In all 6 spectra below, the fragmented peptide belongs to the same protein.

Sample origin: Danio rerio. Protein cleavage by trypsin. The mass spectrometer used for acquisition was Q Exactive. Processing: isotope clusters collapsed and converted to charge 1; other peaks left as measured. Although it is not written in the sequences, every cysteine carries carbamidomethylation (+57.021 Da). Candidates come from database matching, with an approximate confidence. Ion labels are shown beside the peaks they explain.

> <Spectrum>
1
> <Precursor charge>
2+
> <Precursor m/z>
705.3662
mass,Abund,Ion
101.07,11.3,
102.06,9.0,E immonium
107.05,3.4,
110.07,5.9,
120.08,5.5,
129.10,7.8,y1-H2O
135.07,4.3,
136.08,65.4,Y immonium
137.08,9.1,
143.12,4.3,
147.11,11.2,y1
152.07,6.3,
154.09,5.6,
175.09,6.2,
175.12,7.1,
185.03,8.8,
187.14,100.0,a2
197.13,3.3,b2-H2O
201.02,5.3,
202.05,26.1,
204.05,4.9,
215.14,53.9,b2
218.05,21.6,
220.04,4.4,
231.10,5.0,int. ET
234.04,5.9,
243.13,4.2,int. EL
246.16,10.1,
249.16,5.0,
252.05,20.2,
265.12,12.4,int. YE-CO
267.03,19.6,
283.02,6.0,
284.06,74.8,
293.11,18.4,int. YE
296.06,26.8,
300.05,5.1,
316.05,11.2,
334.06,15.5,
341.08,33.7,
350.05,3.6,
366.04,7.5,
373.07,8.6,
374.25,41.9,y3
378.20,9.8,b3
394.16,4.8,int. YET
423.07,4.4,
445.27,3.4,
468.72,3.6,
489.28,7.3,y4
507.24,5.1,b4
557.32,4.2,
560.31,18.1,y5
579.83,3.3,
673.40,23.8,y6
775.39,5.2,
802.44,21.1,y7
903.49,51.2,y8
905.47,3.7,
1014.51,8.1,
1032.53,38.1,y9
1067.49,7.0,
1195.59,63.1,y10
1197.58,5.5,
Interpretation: TLYETELADARK (confident)

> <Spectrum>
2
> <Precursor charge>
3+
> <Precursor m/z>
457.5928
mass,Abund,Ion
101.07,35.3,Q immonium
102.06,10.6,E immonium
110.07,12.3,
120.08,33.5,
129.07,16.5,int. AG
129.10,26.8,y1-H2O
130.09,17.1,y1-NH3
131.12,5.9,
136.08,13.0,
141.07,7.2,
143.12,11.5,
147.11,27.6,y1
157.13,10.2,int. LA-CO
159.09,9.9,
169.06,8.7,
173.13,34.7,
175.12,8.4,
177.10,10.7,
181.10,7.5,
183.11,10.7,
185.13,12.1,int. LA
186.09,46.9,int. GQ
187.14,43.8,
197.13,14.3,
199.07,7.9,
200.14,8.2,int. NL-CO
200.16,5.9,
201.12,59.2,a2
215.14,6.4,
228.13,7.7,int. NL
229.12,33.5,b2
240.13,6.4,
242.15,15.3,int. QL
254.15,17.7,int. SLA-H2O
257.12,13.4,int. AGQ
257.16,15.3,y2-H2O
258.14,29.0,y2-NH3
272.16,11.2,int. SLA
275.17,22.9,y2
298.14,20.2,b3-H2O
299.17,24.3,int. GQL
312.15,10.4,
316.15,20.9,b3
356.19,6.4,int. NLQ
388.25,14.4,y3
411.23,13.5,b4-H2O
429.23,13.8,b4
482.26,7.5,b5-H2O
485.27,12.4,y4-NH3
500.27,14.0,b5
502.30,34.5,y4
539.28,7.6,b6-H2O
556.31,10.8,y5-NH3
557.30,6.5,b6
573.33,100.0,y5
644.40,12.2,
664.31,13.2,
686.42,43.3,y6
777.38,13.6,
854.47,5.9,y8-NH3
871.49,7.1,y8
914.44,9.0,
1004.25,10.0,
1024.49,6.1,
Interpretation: VESLAGQLANLQK (confident)

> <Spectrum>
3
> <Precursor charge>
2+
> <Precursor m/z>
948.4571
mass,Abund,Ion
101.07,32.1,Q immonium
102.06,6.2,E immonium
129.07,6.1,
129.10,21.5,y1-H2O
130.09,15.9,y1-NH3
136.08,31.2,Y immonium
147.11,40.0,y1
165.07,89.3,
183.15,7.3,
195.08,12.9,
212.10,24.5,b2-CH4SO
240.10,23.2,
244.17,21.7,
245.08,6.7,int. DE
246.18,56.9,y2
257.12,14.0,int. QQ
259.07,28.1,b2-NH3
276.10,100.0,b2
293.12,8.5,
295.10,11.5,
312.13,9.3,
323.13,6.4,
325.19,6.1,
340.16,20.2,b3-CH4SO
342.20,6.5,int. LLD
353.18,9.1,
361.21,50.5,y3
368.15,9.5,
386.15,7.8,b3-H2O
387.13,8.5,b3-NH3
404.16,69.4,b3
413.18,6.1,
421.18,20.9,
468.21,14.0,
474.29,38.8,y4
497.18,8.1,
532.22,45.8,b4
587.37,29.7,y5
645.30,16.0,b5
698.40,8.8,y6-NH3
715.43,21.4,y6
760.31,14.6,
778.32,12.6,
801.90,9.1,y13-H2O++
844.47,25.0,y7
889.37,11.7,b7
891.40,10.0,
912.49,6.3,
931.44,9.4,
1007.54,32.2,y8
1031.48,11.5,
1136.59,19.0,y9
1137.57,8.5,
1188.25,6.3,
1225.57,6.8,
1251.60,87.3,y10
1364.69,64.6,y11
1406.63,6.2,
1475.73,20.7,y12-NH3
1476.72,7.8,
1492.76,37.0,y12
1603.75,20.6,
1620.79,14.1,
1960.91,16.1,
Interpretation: M(+15.99)QQQLDEYEQLLDVK (confident)

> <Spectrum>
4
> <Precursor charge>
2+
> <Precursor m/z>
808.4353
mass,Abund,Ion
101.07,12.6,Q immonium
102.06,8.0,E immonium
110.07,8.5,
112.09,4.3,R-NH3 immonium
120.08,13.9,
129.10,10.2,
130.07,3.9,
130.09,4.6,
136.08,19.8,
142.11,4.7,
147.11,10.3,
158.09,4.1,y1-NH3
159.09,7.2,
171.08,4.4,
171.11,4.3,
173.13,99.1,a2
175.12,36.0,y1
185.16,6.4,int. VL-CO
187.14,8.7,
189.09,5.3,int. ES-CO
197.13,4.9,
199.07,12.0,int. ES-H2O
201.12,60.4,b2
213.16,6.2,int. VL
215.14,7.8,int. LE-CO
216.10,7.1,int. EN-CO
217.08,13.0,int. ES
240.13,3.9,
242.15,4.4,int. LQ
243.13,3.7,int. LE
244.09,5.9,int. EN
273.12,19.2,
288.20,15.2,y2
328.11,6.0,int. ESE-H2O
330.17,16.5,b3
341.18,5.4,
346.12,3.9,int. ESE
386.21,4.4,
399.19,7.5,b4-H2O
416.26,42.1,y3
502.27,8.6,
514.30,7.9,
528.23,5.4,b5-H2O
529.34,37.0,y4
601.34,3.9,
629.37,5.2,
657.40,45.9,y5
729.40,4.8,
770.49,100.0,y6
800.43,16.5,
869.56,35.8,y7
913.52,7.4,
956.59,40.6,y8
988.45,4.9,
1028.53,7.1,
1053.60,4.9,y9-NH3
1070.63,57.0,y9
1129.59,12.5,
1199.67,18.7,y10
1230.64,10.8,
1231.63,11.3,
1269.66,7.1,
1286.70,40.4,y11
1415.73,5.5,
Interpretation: SLESENSVLQIQIR (confident)

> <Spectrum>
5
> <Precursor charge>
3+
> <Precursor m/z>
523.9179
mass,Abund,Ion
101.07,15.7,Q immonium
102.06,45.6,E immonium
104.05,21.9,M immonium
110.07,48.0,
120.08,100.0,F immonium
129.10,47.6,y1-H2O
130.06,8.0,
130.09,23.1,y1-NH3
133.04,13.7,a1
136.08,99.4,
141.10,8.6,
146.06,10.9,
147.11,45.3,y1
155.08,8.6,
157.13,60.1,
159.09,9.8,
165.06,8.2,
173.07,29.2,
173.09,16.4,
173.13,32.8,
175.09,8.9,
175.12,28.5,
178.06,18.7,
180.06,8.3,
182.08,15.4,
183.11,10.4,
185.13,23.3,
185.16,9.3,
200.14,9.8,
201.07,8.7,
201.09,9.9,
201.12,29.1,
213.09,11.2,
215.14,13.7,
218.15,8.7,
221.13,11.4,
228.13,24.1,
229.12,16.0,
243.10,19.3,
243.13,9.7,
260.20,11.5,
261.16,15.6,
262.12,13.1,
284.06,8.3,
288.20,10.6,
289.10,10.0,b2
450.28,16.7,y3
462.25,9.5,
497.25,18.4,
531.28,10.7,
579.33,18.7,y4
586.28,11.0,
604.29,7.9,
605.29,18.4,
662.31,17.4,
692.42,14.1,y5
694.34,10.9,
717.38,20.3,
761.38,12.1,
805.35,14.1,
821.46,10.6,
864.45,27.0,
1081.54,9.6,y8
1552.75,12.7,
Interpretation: CQSLMEELEFRK (confident)

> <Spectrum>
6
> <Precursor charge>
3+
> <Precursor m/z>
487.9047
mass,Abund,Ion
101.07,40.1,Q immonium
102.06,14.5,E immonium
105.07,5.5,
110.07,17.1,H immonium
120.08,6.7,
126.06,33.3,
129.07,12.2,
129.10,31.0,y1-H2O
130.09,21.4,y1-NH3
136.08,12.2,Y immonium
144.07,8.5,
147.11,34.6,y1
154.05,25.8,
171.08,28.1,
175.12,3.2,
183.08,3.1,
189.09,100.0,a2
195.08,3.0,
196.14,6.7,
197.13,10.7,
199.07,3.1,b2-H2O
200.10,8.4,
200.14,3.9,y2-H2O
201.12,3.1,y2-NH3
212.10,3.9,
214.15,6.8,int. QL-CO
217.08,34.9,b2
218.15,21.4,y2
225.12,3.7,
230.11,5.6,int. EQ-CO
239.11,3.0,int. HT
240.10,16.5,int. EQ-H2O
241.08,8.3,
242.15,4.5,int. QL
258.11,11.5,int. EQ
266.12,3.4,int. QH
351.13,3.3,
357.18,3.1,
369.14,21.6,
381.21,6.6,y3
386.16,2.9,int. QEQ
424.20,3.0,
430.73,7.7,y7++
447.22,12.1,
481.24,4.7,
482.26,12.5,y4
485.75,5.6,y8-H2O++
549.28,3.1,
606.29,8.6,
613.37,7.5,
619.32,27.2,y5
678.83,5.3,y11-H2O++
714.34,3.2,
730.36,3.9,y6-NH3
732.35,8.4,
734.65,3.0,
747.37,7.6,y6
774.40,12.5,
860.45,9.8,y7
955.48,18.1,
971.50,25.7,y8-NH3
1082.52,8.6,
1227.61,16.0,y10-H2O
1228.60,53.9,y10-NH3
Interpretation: SEQEQLQHTYAK (confident)

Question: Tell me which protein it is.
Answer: Lamin-B1 isoform X1 (lmnb1, A0AC58GIK1).

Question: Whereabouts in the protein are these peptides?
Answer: SLESENSVLQIQIR (53-66), TLYETELADARK (81-92), SEQEQLQHTYAK (113-124), CQSLMEELEFRK (199-210), VESLAGQLANLQK (301-313), MQQQLDEYEQLLDVK (354-368).

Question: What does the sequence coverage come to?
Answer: In residues: 78 of 588, or 13%.